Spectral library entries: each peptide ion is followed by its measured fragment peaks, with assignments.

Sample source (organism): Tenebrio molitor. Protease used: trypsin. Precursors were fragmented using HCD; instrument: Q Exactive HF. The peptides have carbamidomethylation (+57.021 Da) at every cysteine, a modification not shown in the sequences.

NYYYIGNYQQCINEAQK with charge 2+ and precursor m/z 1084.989
126.056 8
129.102 19 y1-H2O
130.087 7 y1-NH3
136.076 76 immonium Y
138.056 13
147.113 16 y1
168.067 7
175.120 12
181.099 11
200.997 7
201.011 26
201.034 33
204.088 17
228.137 7 int IN
244.094 9 int NE
249.125 9
250.118 38 a2
276.067 7
278.113 47 b2
299.135 19
302.569 7
327.137 17 int YY
346.211 9 y3
414.271 25
439.129 8
441.176 100 b3
484.243 9
501.304 9
566.295 6
589.296 25 y5
597.332 11
604.248 13 b4
702.375 7 y6
712.398 52
825.491 14
862.414 17 y7
868.325 7
973.447 8 y8-NH3
990.478 14 y8
1015.395 8
1041.555 30
1067.518 7
1100.500 7 y9-H2O
1101.514 9 y9-NH3
1118.538 11 y9
1119.522 7
1128.490 11
1129.467 8
1154.643 13
1258.529 9
1281.603 14 y10
1301.726 8
1395.638 8 y11
1416.752 14
1417.736 8
1435.622 9 y12-NH3
1436.670 7
1452.667 36 y12
1453.648 26
1457.649 12
1534.810 14
1535.788 9
1565.755 13 y13
1728.812 7 y14
ID confidence: near certain, 99%

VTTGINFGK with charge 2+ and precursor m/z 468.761
110.072 8
120.081 28 immonium F
128.107 16
129.066 15
129.102 28 y1-H2O
130.086 13 y1-NH3
133.043 16
136.076 15
138.092 4
143.118 10
147.076 27
147.113 15 y1
155.118 15
157.061 16
157.096 5
158.091 5
169.134 6
173.128 49 a2
175.071 16
175.120 27
183.113 23 b2-H2O
183.149 12
184.072 4
185.092 5
201.099 31
201.124 32 b2
201.530 12
204.134 7 y2
211.144 8
215.138 5
226.082 19
244.093 43
246.127 6
255.145 5
262.100 7
272.171 13
281.652 19
329.181 5
351.204 11 y3
352.161 8
371.138 11
388.185 5
401.217 23
435.235 18
448.221 5 y4-NH3
459.266 4
465.246 17 y4
534.308 7
545.274 8
548.320 16
562.299 100
578.329 5 y5
619.322 7
622.333 8
635.352 16 y6
675.383 13
691.334 4
706.345 5
708.349 26
735.413 5
736.401 29 y7
762.415 26
803.406 4
837.446 11 y8
ID confidence: near certain, 99%